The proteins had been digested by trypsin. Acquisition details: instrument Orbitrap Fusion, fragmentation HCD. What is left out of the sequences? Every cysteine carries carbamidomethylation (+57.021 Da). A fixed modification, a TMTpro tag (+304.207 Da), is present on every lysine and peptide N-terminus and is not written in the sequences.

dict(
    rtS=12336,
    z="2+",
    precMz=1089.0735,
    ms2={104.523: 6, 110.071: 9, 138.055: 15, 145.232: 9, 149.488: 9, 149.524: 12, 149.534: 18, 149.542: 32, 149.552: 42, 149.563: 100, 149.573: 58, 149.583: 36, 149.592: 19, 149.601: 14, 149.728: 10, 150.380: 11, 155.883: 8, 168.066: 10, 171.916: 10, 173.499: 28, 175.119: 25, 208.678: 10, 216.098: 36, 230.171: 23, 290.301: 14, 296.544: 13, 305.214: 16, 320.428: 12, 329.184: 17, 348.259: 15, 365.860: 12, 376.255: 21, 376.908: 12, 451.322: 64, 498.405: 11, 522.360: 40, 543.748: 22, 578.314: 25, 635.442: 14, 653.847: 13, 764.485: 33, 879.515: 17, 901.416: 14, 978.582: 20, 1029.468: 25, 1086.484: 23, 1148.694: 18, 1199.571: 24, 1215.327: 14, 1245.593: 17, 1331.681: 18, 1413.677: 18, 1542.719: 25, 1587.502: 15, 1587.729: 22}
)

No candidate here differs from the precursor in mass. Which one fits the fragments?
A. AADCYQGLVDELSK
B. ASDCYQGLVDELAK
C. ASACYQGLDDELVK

Answer: B
Match counts for b and y ions: 2 for A, 15 for B and 2 for C.

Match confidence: very high, 99%
Fragment matches: cleaved tag 305.214, a_1 348.259, b_1 376.255, y_1 451.322, y_2 522.360, b_3 578.314, y_3 635.442, y_4 764.485, y_5 879.515, b_5 901.416, y_6 978.582, b_6 1029.468, b_7 1086.484, y_8 1148.694, b_8 1199.571, b_10 1413.677, b_11 1542.719